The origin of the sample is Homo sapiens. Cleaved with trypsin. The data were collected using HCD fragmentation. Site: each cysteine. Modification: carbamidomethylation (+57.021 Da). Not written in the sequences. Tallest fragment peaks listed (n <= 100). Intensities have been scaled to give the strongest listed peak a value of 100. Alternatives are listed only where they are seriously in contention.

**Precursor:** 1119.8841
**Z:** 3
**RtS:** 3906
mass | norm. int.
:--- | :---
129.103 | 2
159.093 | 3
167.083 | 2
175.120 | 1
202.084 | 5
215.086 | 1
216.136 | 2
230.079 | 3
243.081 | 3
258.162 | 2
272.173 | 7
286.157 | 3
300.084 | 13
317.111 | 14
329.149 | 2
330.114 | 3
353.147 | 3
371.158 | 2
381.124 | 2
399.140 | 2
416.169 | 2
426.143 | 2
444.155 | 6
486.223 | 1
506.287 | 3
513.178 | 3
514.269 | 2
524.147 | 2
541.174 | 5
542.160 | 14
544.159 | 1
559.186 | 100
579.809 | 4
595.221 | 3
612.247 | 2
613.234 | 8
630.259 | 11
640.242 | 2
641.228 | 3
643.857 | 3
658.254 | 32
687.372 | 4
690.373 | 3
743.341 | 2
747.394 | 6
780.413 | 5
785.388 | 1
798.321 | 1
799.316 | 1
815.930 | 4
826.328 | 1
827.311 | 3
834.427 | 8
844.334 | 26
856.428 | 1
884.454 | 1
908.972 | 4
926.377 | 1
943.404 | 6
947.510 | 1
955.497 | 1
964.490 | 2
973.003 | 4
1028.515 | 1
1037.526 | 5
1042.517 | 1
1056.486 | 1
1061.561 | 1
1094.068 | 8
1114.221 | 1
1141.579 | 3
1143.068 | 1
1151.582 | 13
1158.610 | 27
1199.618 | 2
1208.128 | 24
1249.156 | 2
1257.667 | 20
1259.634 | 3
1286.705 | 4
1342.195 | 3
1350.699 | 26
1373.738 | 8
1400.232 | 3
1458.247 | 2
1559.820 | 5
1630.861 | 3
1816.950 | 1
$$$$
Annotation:
| m/z | ion |
|---|---|
| 175.12 | y1 |
| 272.17 | y2 |
| 506.29 | y4 |
| 690.37 | y6 |
| 747.39 | y7 |
| 834.43 | y8 |
| 947.51 | y9 |
| 1061.56 | y10 |
| 1158.61 | y11 |
| 579.81 | y11++ |
| 1286.71 | y12 |
| 643.86 | y12++ |
| 1373.74 | y13 |
| 687.37 | y13++ |
| 1559.82 | y14 |
| 780.41 | y14++ |
| 1630.86 | y15 |
| 815.93 | y15++ |
| 1816.95 | y16 |
| 908.97 | y16++ |
| 973.00 | y17++ |
| 1037.53 | y18++ |
| 1094.07 | y19++ |
| 1151.58 | y20++ |
| 1208.13 | y21++ |
| 1257.67 | y22++ |
| 1350.70 | y23++ |
| 1400.23 | y24++ |
| 243.08 | b2 |
| 330.11 | b3 |
| 444.16 | b4 |
| 559.19 | b5 |
| 658.25 | b6 |
| 844.33 | b7 |
| 943.40 | b8 |
| 1056.49 | b9 |
| 1141.58 | y11-NH3 |
| 964.49 | y17-NH3++ |
| 1028.52 | y18-H2O++ |
| 1143.07 | y20-NH3++ |
| 1199.62 | y21-NH3++ |
| 1342.20 | y23-NH3++ |
| 426.14 | b4-H2O |
| 541.17 | b5-H2O |
| 542.16 | b5-NH3 |
| 640.24 | b6-H2O |
| 641.23 | b6-NH3 |
| 826.33 | b7-H2O |
| 827.31 | b7-NH3 |
| 926.38 | b8-NH3 |
| 215.09 | a2 |
| 630.26 | a6 |
| 202.08 | int SN |
| 216.14 | int SK |
| 230.08 | int ND |
| 258.16 | int VW-CO |
| 286.16 | int VW |
| 317.11 | int SND |
| 329.15 | int NDV |
| 486.22 | int DLEQ |
| 514.27 | int WVLD |
| 159.09 | immonium W |
Peptide call: (pyro)-QMSNDVWVLDLEQWAWSKPNISGPSPHPR
ID confidence: 99%
Chemical formula: C152H221N41O44S; Theoretical neutral mass: 3356.6037 Da; Explained intensity: 88%; Backbone bonds with an ion: 25 of 28; Protein: F-box only protein 42 (FBXO42, Q6P3S6); Organism: Homo sapiens; Precursor neutral mass: 3356.630 Da; Residues the ladder does not order: Q1-M2, P24-S25, P26-H27